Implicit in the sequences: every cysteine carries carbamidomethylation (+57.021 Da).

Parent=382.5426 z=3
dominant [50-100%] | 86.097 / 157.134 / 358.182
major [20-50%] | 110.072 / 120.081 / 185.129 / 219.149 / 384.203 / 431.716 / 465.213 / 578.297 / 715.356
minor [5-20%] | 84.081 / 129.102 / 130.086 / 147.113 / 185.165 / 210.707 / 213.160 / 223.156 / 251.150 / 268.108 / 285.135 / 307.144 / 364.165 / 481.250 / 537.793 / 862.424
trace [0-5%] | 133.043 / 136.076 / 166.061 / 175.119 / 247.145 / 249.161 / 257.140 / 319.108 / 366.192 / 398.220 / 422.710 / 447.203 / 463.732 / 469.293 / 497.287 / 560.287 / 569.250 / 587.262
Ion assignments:
147.113  y1 +K
307.144  y2 +C
364.165  y3 +G
465.213  y4 +T
578.297  y5 +I
715.356  y6 +H
358.182  y6++
862.424  y7 +F
431.716  y7++
481.250  y8++ +V
537.793  y9++ +L
185.129  b2 +AL
129.102  y1-H2O
130.086  y1-NH3
447.203  y4-H2O
560.287  y5-H2O
422.710  y7-H2O++
157.134  a2
185.165  int. LV-CO
213.160  int. LV
219.149  int. VF-CO
223.156  int. HI-CO
247.145  int. VF
251.150  int. HI
257.140  int. FH-CO
285.135  int. FH
319.108  int. TGC
384.203  int. VFH
398.220  int. FHI
497.287  int. LVFH
84.081  Imm-K-NH3
86.097  Imm-L/I
110.072  Imm-H
120.081  Imm-F
133.043  Imm-C(cam)
Top candidate: ALVFHITGCK
P(correct): 99%
Competing matches: none close
PTMs: only the fixed ones
Formula: C52H84N14O13S
Precursor mass error: -0.3 ppm
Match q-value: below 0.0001
Source protein: Replication restart protein PriB (priB, Q0K9E6)
Residues: 85-94
Order taken from the database: none

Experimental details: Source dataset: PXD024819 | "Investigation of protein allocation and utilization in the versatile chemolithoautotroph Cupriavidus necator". The origin of the sample is Cupriavidus necator H16. Bead-beating lysis in urea/TEAB, DTT reduction, chloroacetamide alkylation, Lys-C and trypsin digestion, SPE cleanup; nanoLC C18 (50 cm) 90 min gradient on Q Exactive HF, data-dependent top-8 acquisition, label-free. Sample details: strain: H16 (DSM 428); genome: GCA_000009285.2; material: whole cells; setting: chemostat steady state; medium: minimal medium, ammonium limitation (fructose carbon source); dilution rate: 0.25 per hour. Enzymatic digestion was performed using trypsin. The fragmentation method was HCD, and the measurements were made on Q Exactive HF.